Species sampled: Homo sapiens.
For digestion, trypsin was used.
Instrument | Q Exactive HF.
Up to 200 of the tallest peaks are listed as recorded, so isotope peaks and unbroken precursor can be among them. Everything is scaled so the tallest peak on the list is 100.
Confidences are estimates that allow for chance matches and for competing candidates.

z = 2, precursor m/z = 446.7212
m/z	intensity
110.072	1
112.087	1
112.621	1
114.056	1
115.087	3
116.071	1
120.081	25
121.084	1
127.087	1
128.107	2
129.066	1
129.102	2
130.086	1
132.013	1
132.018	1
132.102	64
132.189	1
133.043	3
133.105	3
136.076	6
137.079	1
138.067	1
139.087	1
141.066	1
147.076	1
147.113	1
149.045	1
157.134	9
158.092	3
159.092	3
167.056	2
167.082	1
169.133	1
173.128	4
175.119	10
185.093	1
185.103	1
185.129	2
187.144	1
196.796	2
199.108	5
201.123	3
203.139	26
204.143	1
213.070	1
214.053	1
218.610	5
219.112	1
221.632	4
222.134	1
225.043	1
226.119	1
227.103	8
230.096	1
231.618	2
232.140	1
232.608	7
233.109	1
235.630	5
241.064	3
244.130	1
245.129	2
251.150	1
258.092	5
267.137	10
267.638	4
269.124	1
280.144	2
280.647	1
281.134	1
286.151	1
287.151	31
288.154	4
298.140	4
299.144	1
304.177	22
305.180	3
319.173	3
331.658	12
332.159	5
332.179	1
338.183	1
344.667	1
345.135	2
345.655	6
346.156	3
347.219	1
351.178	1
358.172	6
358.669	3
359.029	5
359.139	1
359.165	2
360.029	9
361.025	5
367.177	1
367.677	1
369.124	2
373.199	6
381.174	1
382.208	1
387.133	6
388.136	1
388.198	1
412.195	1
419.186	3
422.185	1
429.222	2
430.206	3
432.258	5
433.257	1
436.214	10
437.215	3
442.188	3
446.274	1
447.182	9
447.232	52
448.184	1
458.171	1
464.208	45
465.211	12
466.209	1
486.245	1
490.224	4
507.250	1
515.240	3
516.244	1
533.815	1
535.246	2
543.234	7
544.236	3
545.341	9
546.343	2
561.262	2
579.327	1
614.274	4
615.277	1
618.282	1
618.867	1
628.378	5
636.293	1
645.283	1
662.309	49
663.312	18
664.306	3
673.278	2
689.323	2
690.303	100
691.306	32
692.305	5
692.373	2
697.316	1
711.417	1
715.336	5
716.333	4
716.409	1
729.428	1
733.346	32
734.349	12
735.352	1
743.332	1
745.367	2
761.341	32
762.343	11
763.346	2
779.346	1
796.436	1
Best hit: FRC(+57.02)PEAI (50%); FRC(+57.02)PEAL (50%)
Mass alone cannot separate the I and L versions.
Fragment annotation (best match): 112.087 = imm R-NH3, 120.081 = imm F, 121.084 = imm F isotope, 132.102 = y1, 133.043 = imm C(cam), 133.105 = y1 isotope, 185.129 = y2-H2O, 199.108 = int PE-CO, 203.139 = y2, 204.143 = y2 isotope, 227.103 = int PE, 230.096 = int C(+57.02)P-CO, 258.092 = int C(+57.02)P, 281.134 = b4^2, 287.151 = b2-NH3, 288.154 = b2-NH3 isotope, 298.140 = int PEA, 299.144 = int PEA isotope, 304.177 = b2, 305.180 = b2 isotope, 332.179 = y3, 345.655 = b5^2, 346.156 = b5^2 isotope, 369.124 = int C(+57.02)PE-H2O, 381.174 = b6^2, 387.133 = int C(+57.02)PE, 388.136 = int C(+57.02)PE isotope, 436.214 = a3, 437.215 = a3 isotope, 458.171 = int C(+57.02)PEA, 464.208 = b3, 465.211 = b3 isotope, 543.234 = int RC(+57.02)PE, 544.236 = int RC(+57.02)PE isotope, 561.262 = b4, 662.309 = a5, 663.312 = a5 isotope, 673.278 = b5-NH3, 690.303 = b5, 691.306 = b5 isotope, 692.305 = b5 2nd isotope, 733.346 = a6, 734.349 = a6 isotope, 735.352 = a6 2nd isotope, 743.332 = b6-H2O, 745.367 = y6, 761.341 = b6, 762.343 = b6 isotope, 763.346 = b6 2nd isotope